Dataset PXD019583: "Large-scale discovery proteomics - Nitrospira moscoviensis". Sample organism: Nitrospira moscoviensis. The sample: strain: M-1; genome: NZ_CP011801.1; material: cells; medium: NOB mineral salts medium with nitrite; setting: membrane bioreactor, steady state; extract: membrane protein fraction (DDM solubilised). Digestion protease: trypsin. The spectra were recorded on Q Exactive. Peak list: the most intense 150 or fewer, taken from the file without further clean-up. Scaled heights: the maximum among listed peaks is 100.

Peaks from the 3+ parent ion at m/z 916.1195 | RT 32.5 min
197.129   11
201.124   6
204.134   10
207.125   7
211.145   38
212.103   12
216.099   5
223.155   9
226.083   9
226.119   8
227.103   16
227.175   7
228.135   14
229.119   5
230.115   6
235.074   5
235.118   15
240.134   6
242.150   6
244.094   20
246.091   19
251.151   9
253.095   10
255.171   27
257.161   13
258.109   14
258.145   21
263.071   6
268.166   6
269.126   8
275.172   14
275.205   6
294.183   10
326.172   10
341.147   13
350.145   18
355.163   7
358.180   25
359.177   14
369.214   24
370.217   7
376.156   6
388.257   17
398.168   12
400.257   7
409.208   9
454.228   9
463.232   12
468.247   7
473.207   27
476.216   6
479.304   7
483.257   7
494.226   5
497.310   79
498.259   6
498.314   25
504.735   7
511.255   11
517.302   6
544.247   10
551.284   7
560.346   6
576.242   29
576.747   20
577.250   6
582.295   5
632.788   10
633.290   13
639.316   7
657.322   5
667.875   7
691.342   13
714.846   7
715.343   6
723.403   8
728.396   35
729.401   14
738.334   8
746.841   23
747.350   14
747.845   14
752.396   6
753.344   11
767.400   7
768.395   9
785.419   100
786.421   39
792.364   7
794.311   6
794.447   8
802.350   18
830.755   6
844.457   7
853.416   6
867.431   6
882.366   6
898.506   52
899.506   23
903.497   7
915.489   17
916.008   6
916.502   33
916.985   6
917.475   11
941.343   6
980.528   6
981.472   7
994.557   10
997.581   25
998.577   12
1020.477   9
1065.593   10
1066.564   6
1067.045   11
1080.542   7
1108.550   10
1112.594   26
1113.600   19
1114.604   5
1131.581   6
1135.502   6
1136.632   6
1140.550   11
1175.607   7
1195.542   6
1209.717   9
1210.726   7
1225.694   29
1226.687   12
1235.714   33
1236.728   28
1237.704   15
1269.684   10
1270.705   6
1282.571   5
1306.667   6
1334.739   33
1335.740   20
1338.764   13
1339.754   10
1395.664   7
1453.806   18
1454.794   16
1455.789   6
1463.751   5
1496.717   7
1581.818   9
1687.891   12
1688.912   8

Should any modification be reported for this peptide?
Yes, it is modified: oxidation on M6.

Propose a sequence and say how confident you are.
1) AGEPLM(ox)DGSANPHDILDVLGPNELQK	99%

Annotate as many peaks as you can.
216.10 int(GSA), 230.12 a3, 257.16 y2-H2O, 258.11 b3, 258.15 y2-NH3, 268.17 int(LGP), 269.13 int(GPN), 275.17 y2, 341.15 int(PNE), 350.15 int(PHD), 355.16 b4, 358.18 int(PLM(ox)), 376.16 int(LM(ox)D), 388.26 y3, 398.17 int(GPNE), 454.23 int(PNEL), 463.23 int(PHDI), 468.25 b5, 473.21 int(PLM(ox)D), 517.30 y4, 551.28 b6-CH4SO, 691.34 int(PHDILD), 728.40 y6, 729.40 y6 13C, 767.40 y7-H2O, 768.40 y7-NH3, 785.42 y7, 786.42 y7 13C, 844.46 y15²⁺, 898.51 y8, 899.51 y8 13C, 981.47 b19²⁺, 997.58 y9, 998.58 y9 13C, 1112.59 y10, 1113.60 y10 13C, 1114.60 y10 13C2, 1225.69 y11, 1226.69 y11 13C, 1338.76 y12, 1453.81 y13, 1687.89 y15

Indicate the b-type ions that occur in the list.
b3, b4, b5 and b19.

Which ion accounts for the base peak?
What appears at m/z 785.419 is y7, namely the last 7 residues (GPNELQK), charge 1+.

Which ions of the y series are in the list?
y2, y3, y4, y6, y7, y8, y9, y10, y11, y12, y13 and y15.

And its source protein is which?
DNA-directed RNA polymerase subunit beta' (rpoC, A0A0K2G9J9), residues 1195 to 1220.